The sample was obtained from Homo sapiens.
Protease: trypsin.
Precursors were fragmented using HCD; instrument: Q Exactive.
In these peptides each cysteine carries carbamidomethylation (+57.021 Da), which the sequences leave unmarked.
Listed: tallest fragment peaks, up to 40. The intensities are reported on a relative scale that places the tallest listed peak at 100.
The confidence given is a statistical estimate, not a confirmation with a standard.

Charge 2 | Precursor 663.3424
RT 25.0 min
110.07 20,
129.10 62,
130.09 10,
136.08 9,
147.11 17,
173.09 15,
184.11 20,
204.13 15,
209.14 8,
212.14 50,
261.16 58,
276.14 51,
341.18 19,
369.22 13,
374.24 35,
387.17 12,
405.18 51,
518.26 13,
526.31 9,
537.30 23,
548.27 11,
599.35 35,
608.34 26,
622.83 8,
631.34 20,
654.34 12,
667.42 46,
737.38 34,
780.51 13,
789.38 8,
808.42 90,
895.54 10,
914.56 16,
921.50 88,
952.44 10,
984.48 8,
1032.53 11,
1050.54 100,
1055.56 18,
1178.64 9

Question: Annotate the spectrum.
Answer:
y1 +K	147.11
y2 +G	204.13
y3 +G	261.16
y4 +L	374.24
y5 +Y	537.30
y6 +A	608.34
y7 +E	737.38
y8 +A	808.42
y9 +I	921.50
y10 +E	1050.54
y11 +K	1178.64
b2 +M(ox)K	276.14
b3 +E	405.18
b4 +I	518.26
b7 +AEA	789.38
b8 +Y	952.44
y1-H2O	129.10
y1-NH3	130.09
y10-H2O	1032.53
b2-CH4SO	212.14
b3-CH4SO	341.18
b3-H2O	387.17
precursor-CH4SO^2	631.34
precursor-H2O^2	654.34
immonium Y	136.08

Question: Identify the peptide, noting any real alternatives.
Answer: M(ox)KEIAEAYLGGK - near certain, 99%
Apparently also in the isolation window: TAVCDIPPRGLK, charge 2, m/z 663.86; its peaks: b2 173.09, y6 667.42, y7 780.51, y8 895.54, y9 1055.56